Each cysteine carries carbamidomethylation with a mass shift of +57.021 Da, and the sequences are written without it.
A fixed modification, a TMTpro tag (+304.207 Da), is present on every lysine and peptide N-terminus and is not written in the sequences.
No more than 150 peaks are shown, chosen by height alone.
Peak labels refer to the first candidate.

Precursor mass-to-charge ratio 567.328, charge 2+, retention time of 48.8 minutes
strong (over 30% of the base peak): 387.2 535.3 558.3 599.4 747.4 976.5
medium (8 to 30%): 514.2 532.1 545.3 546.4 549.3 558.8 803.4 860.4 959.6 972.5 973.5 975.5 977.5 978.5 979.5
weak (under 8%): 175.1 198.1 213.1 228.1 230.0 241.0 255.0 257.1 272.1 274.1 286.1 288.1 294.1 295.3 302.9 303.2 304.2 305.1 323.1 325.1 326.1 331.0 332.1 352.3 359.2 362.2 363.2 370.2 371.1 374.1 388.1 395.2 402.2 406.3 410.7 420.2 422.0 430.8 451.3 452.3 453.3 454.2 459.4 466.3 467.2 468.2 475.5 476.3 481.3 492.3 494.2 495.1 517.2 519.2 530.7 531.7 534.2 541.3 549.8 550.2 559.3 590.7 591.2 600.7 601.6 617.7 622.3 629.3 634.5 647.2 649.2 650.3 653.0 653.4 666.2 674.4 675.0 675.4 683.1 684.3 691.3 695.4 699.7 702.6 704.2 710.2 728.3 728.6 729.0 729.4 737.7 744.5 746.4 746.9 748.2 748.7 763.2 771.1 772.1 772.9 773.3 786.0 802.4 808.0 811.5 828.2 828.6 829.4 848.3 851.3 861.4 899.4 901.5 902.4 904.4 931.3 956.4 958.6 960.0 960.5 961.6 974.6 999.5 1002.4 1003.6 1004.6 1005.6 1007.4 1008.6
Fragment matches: 175.1 (y1), 387.2 (y3), 599.4 (y5), 406.3 (b1), 535.3 (b2), 747.4 (b4), 860.4 (b5), 959.6 (b6), 517.2 (b2-18), 558.3 (prec-18^2), 388.1 (y3+i), 861.4 (b5+i)
Candidates, best first:
- TEPDLVR, 0.98
Chemical formula: C43[13C]7H85N11[15N]2O16; Theoretical neutral mass: 1132.6413 Da; Cleavages seen: 5 of 6; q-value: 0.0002; Protein match: Transferase (KY5_1644c, A0A291Q4Z4); Location: 186-192; Organism: Streptomyces formicae; Residues the ladder does not order: P3-D4

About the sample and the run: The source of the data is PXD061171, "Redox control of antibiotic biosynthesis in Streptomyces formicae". This one is from Streptomyces formicae. Sample details: material: whole-cell biomass; medium: SFM agar; time: 5 days growth. Digestion was done with trypsin. Fragment spectra were generated by CID and measured on Orbitrap Eclipse. Low-resolution MS/MS; allow 0.5 m/z on fragment masses.